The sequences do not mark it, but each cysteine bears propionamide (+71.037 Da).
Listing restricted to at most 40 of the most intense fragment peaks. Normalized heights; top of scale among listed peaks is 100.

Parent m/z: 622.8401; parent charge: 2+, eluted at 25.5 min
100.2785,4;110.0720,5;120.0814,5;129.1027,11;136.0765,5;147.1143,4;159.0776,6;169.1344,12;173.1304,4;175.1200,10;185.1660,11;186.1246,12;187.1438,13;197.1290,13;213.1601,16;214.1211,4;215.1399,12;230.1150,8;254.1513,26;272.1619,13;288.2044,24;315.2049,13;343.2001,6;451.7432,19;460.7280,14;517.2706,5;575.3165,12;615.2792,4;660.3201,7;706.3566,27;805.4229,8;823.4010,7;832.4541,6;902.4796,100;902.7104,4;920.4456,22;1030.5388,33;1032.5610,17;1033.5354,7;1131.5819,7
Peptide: LTGAPVMATDLR
Probability: 0.99
PTMs: none | Molecular formula: C53H93N15O17S | Calculated monoisotopic mass: 1243.6595 Da | Precursor mass error: +5.0 ppm | Share of listed intensity explained: 66% | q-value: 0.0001
Fragment ions:
  175.1200 y1
  288.2044 y2
  575.3165 y5
  706.3566 y6
  805.4229 y7
  902.4796 y8
  451.7432 y8^2+
  1030.5388 y10
  1131.5819 y11
  215.1399 b2
  272.1619 b3
  343.2001 b4
  197.1290 b2-H2O
  254.1513 b3-H2O
  187.1438 a2
  315.2049 a4
  159.0776 internal TG
  230.1150 internal TGA
  615.2792 internal PVMATD

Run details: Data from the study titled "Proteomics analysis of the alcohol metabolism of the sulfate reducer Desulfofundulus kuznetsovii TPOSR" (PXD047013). The sample was taken from Desulfofundulus sp. TPOSR. Sample details: strain: TPOSR (DSM 110707); genome: GCF_011393055.1; material: cells; treatment: lactate (20 mM) as electron donor; time: mid-exponential phase. The proteins had been digested by trypsin. Fragmentation: HCD; instrument: Orbitrap Exploris 480.